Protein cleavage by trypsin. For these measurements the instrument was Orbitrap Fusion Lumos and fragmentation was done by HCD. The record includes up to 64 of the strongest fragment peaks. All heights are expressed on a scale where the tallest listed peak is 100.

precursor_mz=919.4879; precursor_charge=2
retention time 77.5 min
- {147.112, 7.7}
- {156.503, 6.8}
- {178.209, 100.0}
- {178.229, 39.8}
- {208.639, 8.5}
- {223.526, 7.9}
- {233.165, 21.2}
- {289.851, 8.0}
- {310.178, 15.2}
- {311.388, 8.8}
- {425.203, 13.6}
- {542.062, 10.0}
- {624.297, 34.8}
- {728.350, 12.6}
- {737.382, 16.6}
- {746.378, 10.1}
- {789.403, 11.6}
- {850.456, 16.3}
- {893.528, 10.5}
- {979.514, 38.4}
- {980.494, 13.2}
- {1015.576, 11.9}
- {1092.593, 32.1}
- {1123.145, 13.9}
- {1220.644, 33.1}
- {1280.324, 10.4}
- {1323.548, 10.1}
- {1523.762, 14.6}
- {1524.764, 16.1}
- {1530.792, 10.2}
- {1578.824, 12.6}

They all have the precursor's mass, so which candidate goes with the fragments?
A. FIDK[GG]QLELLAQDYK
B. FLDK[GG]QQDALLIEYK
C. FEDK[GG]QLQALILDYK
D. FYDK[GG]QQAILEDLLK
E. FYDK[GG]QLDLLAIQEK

FIDK[GG]QLELLAQDYK, option A.

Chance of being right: 99%
Assignments:
* 147.112 = y1 +K
* 310.178 = y2 +Y
* 425.203 = y3 +D
* 624.297 = y5 +AQ
* 737.382 = y6 +L
* 850.456 = y7 +L
* 979.514 = y8 +E
* 1092.593 = y9 +L
* 1220.644 = y10 +Q
* 789.403 = y12 2+ +DK[GG]
* 746.378 = b5
* 233.165 = a2